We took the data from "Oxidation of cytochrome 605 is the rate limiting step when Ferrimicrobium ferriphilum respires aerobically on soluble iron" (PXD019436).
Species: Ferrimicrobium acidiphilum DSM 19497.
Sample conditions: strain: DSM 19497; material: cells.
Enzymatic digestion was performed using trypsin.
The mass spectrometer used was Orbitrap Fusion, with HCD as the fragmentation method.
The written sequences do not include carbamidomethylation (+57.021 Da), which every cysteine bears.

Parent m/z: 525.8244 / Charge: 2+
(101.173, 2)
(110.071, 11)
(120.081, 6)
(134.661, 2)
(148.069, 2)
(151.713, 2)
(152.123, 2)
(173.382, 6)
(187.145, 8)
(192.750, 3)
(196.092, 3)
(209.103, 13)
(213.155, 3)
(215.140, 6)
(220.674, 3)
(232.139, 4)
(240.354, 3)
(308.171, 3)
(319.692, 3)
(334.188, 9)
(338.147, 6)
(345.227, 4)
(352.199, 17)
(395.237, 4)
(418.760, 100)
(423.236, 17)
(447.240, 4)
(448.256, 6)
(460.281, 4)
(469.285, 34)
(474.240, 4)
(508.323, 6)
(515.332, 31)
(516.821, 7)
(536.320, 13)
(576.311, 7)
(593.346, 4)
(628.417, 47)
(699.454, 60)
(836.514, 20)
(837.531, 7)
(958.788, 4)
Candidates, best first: {"ITHALGILGR": "very high, 99%"}
Modifications: none | Chemical formula: C47H83N15O12 | Calculated mass: 1049.6346 Da | Error: -0.3 ppm | Matched intensity: 83% | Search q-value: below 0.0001 | From protein: 1-acyl-sn-glycerol-3-phosphate acyltransferase (plsC1, A0A0D8FU43) | Residues: 217-226 | Species: Ferrimicrobium acidiphilum | Precursor neutral mass: 1049.634 Da
Matched peaks: 418.760 (y8(2+)) | 699.454 (y7) | 628.417 (y6) | 469.285 (y9(2+)) | 515.332 (y5) | 836.514 (y8) | 423.236 (b4) | 352.199 (b3) | 209.103 (internal HA) | 536.320 (b5) | 110.071 (Imm-H) | 334.188 (b3-H2O) | 187.145 (a2) | 516.821 (precursor-H2O(2+)) | 215.140 (b2) | 508.323 (a5) | 460.281 (y9-H2O(2+)) | 593.346 (b6) | 345.227 (y3) | 232.139 (y2)